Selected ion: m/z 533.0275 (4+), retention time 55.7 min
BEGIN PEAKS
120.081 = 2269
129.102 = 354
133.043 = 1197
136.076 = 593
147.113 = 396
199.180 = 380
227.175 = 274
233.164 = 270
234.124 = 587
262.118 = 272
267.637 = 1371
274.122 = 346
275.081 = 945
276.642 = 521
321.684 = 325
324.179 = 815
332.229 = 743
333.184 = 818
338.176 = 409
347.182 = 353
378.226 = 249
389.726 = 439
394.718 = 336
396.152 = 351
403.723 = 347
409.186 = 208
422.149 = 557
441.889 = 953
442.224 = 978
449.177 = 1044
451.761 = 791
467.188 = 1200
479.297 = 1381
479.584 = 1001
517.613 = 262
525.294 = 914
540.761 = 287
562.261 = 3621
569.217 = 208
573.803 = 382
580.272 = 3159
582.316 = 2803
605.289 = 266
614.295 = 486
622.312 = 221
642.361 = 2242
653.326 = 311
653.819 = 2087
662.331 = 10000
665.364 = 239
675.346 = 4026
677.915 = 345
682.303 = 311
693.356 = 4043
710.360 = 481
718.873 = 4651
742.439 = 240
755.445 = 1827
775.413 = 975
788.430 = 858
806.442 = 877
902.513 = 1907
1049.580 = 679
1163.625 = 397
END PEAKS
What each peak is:
147.113	y1
332.229	y3
479.297	y4
642.361	y5
321.684	y5^2+
755.445	y6
378.226	y6^2+
902.513	y7
451.761	y7^2+
1049.580	y8
525.294	y8^2+
1163.625	y9
582.316	y9^2+
662.331	y10^2+
441.889	y10^3+
718.873	y11^2+
479.584	y11^3+
775.413	y12^2+
396.152	b3
467.188	b4
580.272	b5
693.356	b6
347.182	b6^2+
806.442	b7
403.723	b7^2+
540.761	b9^2+
614.295	b10^2+
129.102	y1-H2O
573.803	y9-NH3^2+
653.819	y10-NH3^2+
710.360	y11-NH3^2+
449.177	b4-H2O
562.261	b5-H2O
675.346	b6-H2O
338.176	b6-H2O^2+
788.430	b7-H2O
394.718	b7-H2O^2+
605.289	b10-H2O^2+
665.364	a6
199.180	internal IL-CO
227.175	internal IL
234.124	internal NF-CO
262.118	internal NF
274.122	internal LC(cam)
275.081	internal C(cam)N
409.186	internal NFF
422.149	internal C(cam)NF
569.217	internal C(cam)NFF
120.081	Imm-F
133.043	Imm-C(cam)
136.076	Imm-Y
442.224	y10^3+ 13C
Likeliest peptide: EEHAILLC(cam)NFFLYFGKK
Match probability: 99%
Theoretical neutral mass: 2128.0816 Da | Neutral mass: 2128.081 Da | Residues whose order the peaks leave open: E1-H3, G15-K16

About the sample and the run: Experimental condition: run type: standard. Fragmented using HCD. Source: synthetic peptides.